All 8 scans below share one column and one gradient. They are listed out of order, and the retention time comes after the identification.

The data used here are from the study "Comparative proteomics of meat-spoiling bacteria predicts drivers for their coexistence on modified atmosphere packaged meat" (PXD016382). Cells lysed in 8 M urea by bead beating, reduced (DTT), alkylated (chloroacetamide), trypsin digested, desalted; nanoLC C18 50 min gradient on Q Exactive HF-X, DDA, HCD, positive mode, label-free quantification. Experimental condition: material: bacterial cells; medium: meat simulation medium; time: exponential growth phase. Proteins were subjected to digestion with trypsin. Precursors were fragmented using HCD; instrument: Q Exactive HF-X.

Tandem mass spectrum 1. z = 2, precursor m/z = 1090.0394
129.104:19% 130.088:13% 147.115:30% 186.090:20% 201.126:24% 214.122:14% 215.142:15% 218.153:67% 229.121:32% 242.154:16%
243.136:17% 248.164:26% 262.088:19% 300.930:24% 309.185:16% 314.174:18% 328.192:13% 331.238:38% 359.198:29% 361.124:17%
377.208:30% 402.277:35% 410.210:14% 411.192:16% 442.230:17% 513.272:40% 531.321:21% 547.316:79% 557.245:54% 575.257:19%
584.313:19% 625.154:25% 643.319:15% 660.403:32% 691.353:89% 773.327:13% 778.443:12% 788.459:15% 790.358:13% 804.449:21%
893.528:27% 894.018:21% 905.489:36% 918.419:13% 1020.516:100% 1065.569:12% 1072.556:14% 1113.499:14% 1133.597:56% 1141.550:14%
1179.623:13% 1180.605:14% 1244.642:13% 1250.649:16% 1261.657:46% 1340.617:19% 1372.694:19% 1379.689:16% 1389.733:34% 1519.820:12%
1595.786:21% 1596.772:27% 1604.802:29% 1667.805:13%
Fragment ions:
  147.12 y1
  248.16 y2
  377.21 y3
  547.32 y5
  660.40 y6
  788.46 y7
  1065.57 y9
  1179.62 y10
  1250.65 y11
  1379.69 y12
  1595.79 y14
  229.12 b2
  328.19 b3
  442.23 b4
  513.27 b5
  584.31 b6
  129.10 y1-H2O
  130.09 y1-NH3
  359.20 y3-H2O
  201.13 a2
Best match: DIVNAASEEANNYQIGIETK (prob. 99%)
Apparently also in the isolation window: ELANM(+15.99)SQQQIDTIC(+57.02)EAIAK, 2+, precursor 1090.02. Ions: y2 218.15, b2 243.14, b3 314.17, y3 331.24, y4 402.28, y5 531.32, b5 575.26, y6 691.35, y8 905.49, y9 1020.52, y10 1133.60, y11 1261.66
tR = 51.1 min

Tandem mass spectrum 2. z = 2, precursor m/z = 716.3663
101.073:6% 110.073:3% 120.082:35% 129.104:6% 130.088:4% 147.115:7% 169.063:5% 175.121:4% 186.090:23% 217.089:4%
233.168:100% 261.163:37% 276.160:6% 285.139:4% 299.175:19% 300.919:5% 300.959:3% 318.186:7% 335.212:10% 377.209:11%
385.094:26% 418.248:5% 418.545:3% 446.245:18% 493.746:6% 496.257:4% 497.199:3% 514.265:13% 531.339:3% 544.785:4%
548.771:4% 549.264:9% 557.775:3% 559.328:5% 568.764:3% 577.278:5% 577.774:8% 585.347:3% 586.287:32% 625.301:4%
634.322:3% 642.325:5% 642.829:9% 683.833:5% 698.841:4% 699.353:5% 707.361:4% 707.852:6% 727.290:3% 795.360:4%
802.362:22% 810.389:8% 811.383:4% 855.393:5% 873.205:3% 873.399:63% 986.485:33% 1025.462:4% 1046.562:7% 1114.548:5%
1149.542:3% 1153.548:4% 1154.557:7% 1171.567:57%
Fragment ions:
  147.12 y1
  276.16 y2
  377.21 y3
  514.27 y4
  642.33 y5
  802.36 y6
  873.40 y7
  986.49 y8
  493.75 y8++
  1114.55 y9
  557.78 y9++
  1171.57 y10
  586.29 y10++
  642.83 y11++
  261.16 b2
  318.19 b3
  446.25 b4
  559.33 b5
  129.10 y1-H2O
  130.09 y1-NH3
  496.26 y4-H2O
  625.30 y5-NH3
  855.39 y7-H2O
  548.77 y9-H2O++
  549.26 y9-NH3++
  1153.55 y10-H2O
  577.28 y10-H2O++
  577.77 y10-NH3++
  634.32 y11-NH3++
  233.17 a2
  418.25 a4
  531.34 a5
  707.36 parent-H2O++
  707.85 parent-NH3++
  186.09 int GQ
  299.18 int IGQ
  497.20 int AC(+57.02)QH
  101.07 imm Q
  110.07 imm H
  120.08 imm F
Best match: FIGQIAC(+57.02)QHTEK (prob. 99%)
tR = 34.1 min

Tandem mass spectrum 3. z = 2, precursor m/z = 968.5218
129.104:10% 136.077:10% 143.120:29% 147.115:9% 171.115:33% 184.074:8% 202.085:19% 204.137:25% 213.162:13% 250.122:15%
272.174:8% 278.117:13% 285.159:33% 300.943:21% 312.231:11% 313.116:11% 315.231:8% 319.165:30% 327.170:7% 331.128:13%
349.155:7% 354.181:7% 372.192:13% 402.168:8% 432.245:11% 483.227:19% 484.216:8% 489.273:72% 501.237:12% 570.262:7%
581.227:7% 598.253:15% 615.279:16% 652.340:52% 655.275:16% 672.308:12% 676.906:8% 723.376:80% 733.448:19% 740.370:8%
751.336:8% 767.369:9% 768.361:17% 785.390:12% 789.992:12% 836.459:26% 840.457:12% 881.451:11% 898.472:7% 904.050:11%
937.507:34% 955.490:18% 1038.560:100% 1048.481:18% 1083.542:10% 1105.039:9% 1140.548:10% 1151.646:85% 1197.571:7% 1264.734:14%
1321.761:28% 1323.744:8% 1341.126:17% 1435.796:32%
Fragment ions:
  147.12 y1
  204.14 y2
  319.17 y3
  432.25 y4
  489.27 y5
  652.34 y6
  723.38 y7
  836.46 y8
  937.51 y9
  1038.56 y10
  1151.65 y11
  1264.73 y12
  1321.76 y13
  1435.80 y14
  171.12 b2
  285.16 b3
  372.19 b4
  501.24 b5
  615.28 b6
  672.31 b7
  785.39 b8
  898.47 b9
  129.10 y1-H2O
  354.18 b4-H2O
  483.23 b5-H2O
  484.22 b5-NH3
  598.25 b6-NH3
  655.28 b7-NH3
  767.37 b8-H2O
  768.36 b8-NH3
  881.45 b9-NH3
  1083.54 b11-NH3
  143.12 a2
  184.07 int NS-H2O
  202.09 int NS
  313.12 int NSE-H2O
  331.13 int NSE
  136.08 imm Y
Best match: AVNSENGLITTIAYGLDGK (prob. 99%)
tR = 59.9 min

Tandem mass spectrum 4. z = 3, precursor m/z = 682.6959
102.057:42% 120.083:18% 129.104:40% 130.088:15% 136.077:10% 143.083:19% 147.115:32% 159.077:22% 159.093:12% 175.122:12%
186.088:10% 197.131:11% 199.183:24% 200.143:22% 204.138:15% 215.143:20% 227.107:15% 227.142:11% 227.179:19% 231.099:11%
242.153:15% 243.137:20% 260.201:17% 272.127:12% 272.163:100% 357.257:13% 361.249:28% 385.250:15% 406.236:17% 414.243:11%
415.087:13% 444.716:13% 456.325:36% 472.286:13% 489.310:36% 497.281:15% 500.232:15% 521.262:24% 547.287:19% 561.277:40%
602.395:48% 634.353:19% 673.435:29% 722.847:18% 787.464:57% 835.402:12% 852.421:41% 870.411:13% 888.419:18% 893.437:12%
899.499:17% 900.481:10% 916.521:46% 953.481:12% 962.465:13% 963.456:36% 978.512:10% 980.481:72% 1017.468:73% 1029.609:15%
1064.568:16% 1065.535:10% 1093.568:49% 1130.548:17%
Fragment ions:
  147.12 y1
  260.20 y2
  361.25 y3
  489.31 y4
  602.40 y5
  673.44 y6
  916.52 y8
  1029.61 y9
  200.14 b2
  414.24 b4
  561.28 b5
  888.42 b8
  444.72 b8++
  1017.47 b9
  1130.55 b10
  722.85 b13++
  129.10 y1-H2O
  130.09 y1-NH3
  472.29 y4-NH3
  899.50 y8-NH3
  497.28 b5-CH4SO
  870.41 b8-H2O
  500.23 b9-H2O++
  102.06 imm E
Best match: KAVDM(+15.99)PETELENAIQTLK (prob. 99%)
tR = 54.9 min

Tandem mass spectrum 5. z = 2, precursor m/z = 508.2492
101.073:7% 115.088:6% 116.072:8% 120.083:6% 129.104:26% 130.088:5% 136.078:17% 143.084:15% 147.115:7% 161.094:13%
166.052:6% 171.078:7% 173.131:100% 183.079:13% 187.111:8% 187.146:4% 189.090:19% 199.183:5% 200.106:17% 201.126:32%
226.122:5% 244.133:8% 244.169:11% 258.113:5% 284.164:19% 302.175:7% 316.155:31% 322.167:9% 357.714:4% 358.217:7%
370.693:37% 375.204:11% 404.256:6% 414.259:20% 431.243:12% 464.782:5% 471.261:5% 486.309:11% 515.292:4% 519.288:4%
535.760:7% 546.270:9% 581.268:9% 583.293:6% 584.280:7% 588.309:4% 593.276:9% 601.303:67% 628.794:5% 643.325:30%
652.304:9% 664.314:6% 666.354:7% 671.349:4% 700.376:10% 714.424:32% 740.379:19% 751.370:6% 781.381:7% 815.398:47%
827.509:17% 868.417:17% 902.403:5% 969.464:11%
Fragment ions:
  147.12 y1
  581.27 y5
  652.30 y6
  902.40 y8
  201.13 b2
  129.10 y1-H2O
  130.09 y1-NH3
  588.31 y6-CH4SO
  751.37 y7-CH4SO
  173.13 a2
  136.08 imm Y
Best match: LSYAASM(+15.99)EK (prob. 99%)
tR = 27.6 min

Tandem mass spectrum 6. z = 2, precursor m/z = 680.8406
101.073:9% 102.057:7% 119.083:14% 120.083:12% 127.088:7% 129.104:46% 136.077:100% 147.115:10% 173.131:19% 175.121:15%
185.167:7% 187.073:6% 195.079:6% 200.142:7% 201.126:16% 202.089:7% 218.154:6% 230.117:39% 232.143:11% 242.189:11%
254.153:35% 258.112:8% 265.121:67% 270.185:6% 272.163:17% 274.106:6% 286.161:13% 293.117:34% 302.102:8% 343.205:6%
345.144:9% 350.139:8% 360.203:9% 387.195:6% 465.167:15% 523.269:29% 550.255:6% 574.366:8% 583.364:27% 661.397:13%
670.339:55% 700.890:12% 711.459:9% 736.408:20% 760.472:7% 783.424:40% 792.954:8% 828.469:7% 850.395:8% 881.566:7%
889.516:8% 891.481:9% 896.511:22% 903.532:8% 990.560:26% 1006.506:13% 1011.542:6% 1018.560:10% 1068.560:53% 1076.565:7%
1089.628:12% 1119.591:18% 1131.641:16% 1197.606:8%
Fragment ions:
  175.12 y1
  232.14 y2
  360.20 y3
  523.27 y4
  670.34 y5
  783.42 y6
  896.51 y7
  1011.54 y8
  1068.56 y9
  1197.61 y10
  293.12 b2
  350.14 b3
  465.17 b4
  265.12 a2
  187.07 int EG
  302.10 int EGD
  101.07 imm Q
  102.06 imm E
  120.08 imm F
  136.08 imm Y
Best match: YEGDLLFYQGR (prob. 99%)
tR = 51.4 min

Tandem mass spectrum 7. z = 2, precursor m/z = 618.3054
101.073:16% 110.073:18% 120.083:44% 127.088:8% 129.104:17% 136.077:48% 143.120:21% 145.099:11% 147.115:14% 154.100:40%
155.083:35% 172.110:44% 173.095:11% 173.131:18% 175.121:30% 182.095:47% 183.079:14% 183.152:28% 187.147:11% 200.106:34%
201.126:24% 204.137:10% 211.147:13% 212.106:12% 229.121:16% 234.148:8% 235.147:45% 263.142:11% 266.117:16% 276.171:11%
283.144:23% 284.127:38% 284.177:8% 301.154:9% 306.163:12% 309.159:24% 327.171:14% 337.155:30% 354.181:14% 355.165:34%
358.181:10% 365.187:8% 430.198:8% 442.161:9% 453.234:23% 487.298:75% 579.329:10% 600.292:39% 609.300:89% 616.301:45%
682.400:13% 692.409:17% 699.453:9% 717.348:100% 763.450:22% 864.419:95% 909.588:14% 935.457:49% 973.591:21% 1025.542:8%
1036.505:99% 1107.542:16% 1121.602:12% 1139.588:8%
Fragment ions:
  175.12 y1
  306.16 y2
  453.23 y3
  616.30 y4
  717.35 y5
  864.42 y6
  935.46 y7
  1036.51 y8
  1107.54 y9
  200.11 b2
  301.15 b3
  182.10 b2-H2O
  183.08 b2-NH3
  283.14 b3-H2O
  284.13 b3-NH3
  354.18 b4-H2O
  355.17 b4-NH3
  101.07 a1
  172.11 a2
  609.30 parent-H2O++
  145.10 int AT-CO
  155.08 int AT-H2O
  173.10 int AT
  120.08 imm F
  136.08 imm Y
Best match: QATAFTYFMR (prob. 99%)
tR = 53.6 min

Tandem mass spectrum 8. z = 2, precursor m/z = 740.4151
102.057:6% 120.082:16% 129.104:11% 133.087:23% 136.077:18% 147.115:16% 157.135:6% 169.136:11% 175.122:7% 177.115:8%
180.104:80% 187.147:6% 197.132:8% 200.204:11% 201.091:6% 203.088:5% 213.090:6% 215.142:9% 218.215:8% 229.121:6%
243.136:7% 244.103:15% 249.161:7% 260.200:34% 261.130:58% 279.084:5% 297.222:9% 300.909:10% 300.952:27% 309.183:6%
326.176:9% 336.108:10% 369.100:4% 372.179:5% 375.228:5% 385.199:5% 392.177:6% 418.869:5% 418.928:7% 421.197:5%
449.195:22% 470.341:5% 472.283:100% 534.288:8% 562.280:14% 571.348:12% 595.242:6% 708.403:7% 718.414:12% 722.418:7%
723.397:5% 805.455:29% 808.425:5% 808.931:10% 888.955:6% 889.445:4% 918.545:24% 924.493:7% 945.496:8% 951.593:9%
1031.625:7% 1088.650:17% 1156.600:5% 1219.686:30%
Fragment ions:
  147.12 y1
  260.20 y2
  375.23 y3
  472.28 y4
  571.35 y5
  718.41 y6
  805.46 y7
  918.55 y8
  1031.63 y9
  1088.65 y10
  1219.69 y11
  261.13 b2
  392.18 b3
  449.20 b4
  562.28 b5
  129.10 y1-H2O
  197.13 b2-CH4SO
  421.20 a4
  534.29 a5
  213.09 int PD
  229.12 int DL
  279.08 int M(+15.99)M
  326.18 int PDL
  336.11 int M(+15.99)MG
  120.08 imm F
Best match: IM(+15.99)MGLLSFVPDLK (prob. 99%)
tR = 65.8 min